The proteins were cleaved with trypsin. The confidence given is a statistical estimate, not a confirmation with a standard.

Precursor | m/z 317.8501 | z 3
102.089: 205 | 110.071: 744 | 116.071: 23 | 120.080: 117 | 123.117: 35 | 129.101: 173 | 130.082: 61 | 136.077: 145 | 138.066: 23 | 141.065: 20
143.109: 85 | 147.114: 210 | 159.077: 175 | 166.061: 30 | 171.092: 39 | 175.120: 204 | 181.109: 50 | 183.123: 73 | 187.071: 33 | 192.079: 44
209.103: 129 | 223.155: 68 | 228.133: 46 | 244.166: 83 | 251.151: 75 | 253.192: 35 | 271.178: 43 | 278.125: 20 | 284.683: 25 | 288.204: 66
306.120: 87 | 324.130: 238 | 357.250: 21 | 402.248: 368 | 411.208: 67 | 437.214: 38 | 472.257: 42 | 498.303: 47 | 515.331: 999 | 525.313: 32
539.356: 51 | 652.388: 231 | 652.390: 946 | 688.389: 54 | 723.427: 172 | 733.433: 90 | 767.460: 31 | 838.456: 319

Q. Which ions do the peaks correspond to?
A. 110.071 = immonium H; 159.077 = internal-DA-CO; 175.120 = y1; 181.109 = internal-AH-CO; 187.071 = internal-DA; 209.103 = internal-AH; 223.155 = internal-HL-CO; 228.133 = internal-LN; 251.151 = internal-HL; 271.178 = y2-NH3; 288.204 = y2; 324.130 = internal-DAH; 402.248 = y3; 437.214 = b4; 498.303 = y4-NH3; 515.331 = y4; 652.388 = y5; 723.427 = y6; 838.456 = y7

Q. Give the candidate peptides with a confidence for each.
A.
  LDAHLNLR (0.99)

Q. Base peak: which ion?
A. m/z 515.331 is due to y4, that is, the last 4 residues (LNLR), charge 1+.